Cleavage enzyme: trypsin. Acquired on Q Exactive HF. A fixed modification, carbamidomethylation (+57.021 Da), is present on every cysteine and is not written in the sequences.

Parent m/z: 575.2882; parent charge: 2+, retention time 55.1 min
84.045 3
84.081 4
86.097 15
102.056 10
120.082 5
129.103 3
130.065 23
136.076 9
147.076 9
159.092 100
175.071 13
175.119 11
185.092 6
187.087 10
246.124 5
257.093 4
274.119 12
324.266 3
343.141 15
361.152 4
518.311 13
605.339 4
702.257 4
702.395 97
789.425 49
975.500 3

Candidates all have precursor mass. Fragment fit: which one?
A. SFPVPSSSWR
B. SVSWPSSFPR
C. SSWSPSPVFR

C.

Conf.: 0.99
Matched peaks: 120.08 [imm(F)], 147.08 [a2], 159.09 [imm(W)], 175.07 [b2], 175.12 [y1], 185.09 [internal-SP], 246.12 [internal-SW-CO], 274.12 [internal-SW], 343.14 [b3-H2O], 361.15 [b3], 518.31 [y4], 605.34 [y5], 702.40 [y6], 789.43 [y7], 975.50 [y8]